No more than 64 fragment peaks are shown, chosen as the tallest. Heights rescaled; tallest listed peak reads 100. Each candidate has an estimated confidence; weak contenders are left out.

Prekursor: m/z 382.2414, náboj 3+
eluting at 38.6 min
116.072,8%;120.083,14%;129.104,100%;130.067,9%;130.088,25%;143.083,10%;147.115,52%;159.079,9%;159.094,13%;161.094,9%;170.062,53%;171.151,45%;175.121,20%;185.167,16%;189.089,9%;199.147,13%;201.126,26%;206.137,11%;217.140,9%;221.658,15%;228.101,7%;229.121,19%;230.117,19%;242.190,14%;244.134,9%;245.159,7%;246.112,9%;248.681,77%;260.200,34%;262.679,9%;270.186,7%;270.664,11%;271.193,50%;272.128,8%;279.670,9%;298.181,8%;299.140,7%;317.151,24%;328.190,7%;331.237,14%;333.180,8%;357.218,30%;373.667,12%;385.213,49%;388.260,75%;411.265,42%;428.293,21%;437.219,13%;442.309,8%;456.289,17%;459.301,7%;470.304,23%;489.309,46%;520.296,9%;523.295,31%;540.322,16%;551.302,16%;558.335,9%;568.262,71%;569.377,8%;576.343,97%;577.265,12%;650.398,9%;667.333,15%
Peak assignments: 129.104 y1-18 | 130.088 y1-17 | 147.115 y1 | 228.101 int STG-18 | 230.117 int TGA | 242.190 b2 | 245.159 y5^2 | 246.112 int STG | 260.200 y2 | 279.670 y6-18^2 | 317.151 int STGA | 328.190 int DLV | 331.237 y3 | 357.218 b3 | 388.260 y4 | 442.309 a4 | 456.289 int KDLV | 470.304 b4 | 489.309 y5 | 558.335 y6-18 | 569.377 b5 | 576.343 y6
Putative peptide: IKDLVSTGALK - 99%
Calculated mass: 1143.6863 Da
Precursor error: +14.0 ppm
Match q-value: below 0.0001
From protein: DEAD-box ATP-dependent RNA helicase CshB (cshB, A0AB35FYJ9)
Protein's organism: Leuconostoc gelidum
Order not fixed by the main ion series: I1-K2

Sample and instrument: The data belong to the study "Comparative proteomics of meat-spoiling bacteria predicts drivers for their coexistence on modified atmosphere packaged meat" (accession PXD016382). The enzyme used for digestion was trypsin. Instrument: Q Exactive HF-X, HCD.